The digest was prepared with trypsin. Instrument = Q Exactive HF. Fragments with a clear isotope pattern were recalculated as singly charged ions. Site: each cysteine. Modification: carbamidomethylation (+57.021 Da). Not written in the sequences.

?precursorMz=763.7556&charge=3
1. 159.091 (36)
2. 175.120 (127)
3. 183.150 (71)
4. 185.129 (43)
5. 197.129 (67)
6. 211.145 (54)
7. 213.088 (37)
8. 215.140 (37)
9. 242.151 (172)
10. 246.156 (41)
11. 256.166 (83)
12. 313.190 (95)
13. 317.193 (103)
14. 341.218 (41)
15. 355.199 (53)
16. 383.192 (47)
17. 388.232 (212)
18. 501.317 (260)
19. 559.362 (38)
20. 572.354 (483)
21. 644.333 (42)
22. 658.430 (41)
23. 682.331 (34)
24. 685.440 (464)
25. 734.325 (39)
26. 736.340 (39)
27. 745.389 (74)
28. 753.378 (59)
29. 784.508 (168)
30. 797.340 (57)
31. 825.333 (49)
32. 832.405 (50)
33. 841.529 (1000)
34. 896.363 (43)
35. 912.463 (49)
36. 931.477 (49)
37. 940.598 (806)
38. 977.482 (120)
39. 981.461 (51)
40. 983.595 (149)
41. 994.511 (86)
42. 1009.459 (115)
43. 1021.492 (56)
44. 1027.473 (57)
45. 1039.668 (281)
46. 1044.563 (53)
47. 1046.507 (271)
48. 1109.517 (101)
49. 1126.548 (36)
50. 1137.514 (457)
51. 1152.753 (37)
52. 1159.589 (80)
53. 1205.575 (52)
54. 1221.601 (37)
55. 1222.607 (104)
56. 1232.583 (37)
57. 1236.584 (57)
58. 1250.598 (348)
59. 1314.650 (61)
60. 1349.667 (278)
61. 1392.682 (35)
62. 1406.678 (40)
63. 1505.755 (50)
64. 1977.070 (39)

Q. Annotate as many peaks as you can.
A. 175.120: y1 | 185.129: internal AL | 242.151: b3 | 246.156: y2 | 256.166: internal ALA | 313.190: b4 | 317.193: y3 | 341.218: internal GVLA | 388.232: y4 | 501.317: y5 | 572.354: y6 | 685.440: y7 | 753.378: b15++ | 784.508: y8 | 841.529: y9 | 940.598: y10 | 977.482: b10 | 1039.668: y11 | 1109.517: a11 | 1137.514: b11 | 1152.753: y12 | 1222.607: a12 | 1232.583: b12-H2O | 1250.598: b12 | 1349.667: b13 | 1505.755: b15 | 1977.070: y19

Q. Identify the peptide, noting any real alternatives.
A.
1. GALAGELHNNCLVVGVLALAAAR - very high, 99%